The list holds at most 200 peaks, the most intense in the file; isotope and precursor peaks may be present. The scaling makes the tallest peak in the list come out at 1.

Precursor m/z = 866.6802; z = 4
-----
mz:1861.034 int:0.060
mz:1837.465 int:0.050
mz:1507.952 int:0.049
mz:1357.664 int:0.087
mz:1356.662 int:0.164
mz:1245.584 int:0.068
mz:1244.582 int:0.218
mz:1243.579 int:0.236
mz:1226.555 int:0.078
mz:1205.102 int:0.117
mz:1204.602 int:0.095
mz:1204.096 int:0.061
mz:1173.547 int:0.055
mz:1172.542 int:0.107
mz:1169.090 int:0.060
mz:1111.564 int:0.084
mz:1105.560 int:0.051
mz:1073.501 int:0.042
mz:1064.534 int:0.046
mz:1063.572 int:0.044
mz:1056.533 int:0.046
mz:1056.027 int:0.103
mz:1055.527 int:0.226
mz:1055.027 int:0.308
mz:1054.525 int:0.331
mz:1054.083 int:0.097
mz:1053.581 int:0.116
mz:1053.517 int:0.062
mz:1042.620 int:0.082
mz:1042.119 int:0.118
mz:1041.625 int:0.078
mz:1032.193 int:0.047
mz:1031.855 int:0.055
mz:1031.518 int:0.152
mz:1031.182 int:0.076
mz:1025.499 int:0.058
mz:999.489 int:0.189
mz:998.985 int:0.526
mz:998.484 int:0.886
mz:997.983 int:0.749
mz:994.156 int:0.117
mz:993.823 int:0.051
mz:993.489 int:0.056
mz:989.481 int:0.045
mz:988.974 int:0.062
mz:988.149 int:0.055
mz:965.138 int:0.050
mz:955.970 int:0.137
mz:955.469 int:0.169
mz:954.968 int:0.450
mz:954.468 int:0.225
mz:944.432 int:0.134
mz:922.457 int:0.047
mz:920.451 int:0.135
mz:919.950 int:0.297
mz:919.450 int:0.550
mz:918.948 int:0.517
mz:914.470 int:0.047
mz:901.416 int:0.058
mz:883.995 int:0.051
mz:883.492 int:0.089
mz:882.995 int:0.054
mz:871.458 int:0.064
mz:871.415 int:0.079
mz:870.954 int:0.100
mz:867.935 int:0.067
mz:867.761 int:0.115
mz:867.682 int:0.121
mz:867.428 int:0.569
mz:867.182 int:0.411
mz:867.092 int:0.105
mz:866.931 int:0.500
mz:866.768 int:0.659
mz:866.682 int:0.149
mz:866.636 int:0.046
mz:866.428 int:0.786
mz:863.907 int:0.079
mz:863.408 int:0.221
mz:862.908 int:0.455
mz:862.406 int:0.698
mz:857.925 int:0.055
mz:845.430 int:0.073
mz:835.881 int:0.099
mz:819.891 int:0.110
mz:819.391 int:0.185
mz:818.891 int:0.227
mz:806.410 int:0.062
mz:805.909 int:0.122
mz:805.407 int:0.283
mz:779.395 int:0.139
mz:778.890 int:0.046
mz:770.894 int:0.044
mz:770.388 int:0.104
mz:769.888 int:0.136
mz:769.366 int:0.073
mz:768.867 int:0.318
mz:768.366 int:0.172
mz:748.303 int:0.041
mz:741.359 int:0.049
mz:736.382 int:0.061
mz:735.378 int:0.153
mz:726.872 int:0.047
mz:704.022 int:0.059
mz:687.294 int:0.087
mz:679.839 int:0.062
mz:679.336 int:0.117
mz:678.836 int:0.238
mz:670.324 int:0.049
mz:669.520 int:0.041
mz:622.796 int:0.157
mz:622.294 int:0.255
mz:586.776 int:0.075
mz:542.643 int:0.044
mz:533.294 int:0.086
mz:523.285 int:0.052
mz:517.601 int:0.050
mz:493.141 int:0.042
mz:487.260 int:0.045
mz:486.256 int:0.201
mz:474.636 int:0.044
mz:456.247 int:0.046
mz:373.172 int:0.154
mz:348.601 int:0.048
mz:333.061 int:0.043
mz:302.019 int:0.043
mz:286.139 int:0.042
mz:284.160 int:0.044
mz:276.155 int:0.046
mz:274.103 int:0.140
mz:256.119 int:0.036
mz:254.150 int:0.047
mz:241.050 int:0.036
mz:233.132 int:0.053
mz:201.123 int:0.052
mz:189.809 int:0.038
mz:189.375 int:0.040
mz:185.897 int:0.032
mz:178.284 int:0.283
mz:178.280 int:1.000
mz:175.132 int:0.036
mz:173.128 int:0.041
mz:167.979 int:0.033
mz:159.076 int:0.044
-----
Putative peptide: SGEVLSQNEIDALLSAISTGEMDAEELKKEEK (firm)
Theoretical neutral mass: 3462.6923 Da
Error: -0.2 ppm
Cleavages seen: 16 of 31
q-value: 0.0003
Protein: Flagellar motor switch protein FliM (fliM, P23453)
Location: 2-33
Taxon: Bacillus subtilis
Residues the ladder does not order: S1-E3, S6-E9, G20-K28, K29-E30, E31-K32
Fragment annotation:
| m/z | ion |
|---|---|
| 276.16 | y2 +EK |
| 533.29 | y4 +KE |
| 768.37 | y13^2 |
| 818.89 | y14^2 +T |
| 862.41 | y15^2 +S |
| 918.95 | y16^2 +I |
| 954.47 | y17^2 +A |
| 997.98 | y18^2 +S |
| 1054.53 | y19^2 +L |
| 1204.10 | y22^2 +DAL |
| 993.49 | y27^3 |
| 1031.18 | y28^3 +L |
| 274.10 | b3 +SGE |
| 373.17 | b4 +V |
| 486.26 | b5 +L |
| 944.43 | b9 |
| 1172.54 | b11 +ID |
| 1243.58 | b12 +A |
| 1356.66 | b13 +L |
| 988.97 | y18-H2O^2 |
| 1226.56 | b12-NH3 |
| 866.68 | p^4 |
| 159.08 | internal SA |
| 173.13 | internal LS-CO |
| 201.12 | internal LS |
| 286.14 | internal GEV |
| 487.26 | b5 M+1 |
| 768.87 | y13^2 M+1 |
| 769.37 | y13^2 M+2 |
| 819.39 | y14^2 M+1 |
| 819.89 | y14^2 M+2 |
| 862.91 | y15^2 M+1 |
| 863.41 | y15^2 M+2 |
| 863.91 | y15^2 M+3 |
| 866.93 | p^4 M+1 |
| 867.18 | p^4 M+2 |
| 867.43 | p^4 M+3 |
| 919.45 | y16^2 M+1 |
| 919.95 | y16^2 M+2 |
| 920.45 | y16^2 M+3 |
| 954.97 | y17^2 M+1 |
| 955.47 | y17^2 M+2 |
| 955.97 | y17^2 M+3 |
| 989.48 | y18-H2O^2 M+1 |
| 993.82 | y27^3 M+1 |
| 994.16 | y27^3 M+2 |
| 998.48 | y18^2 M+1 |
| 998.99 | y18^2 M+2 |
| 999.49 | y18^2 M+3 |
| 1031.52 | y28^3 M+1 |
| 1031.86 | y28^3 M+2 |
| 1032.19 | y28^3 M+3 |
| 1055.03 | y19^2 M+1 |
| 1055.53 | y19^2 M+2 |
| 1056.03 | y19^2 M+3 |
| 1173.55 | b11 M+1 |
| 1204.60 | y22^2 M+1 |
| 1205.10 | y22^2 M+2 |
| 1244.58 | b12 M+1 |
| 1245.58 | b12 M+2 |
| 1357.66 | b13 M+1 |

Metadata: The material is from Bacillus subtilis subsp. subtilis str. 168. Experimental condition: strain: 168; material: cells, soluble proteome; treatment: in-cell crosslinking with DSSO; extract: crosslinked peptides enriched by cation exchange and size exclusion chromatography. Proteins were digested with trypsin. Tandem mass spectra were obtained on Orbitrap Fusion Lumos.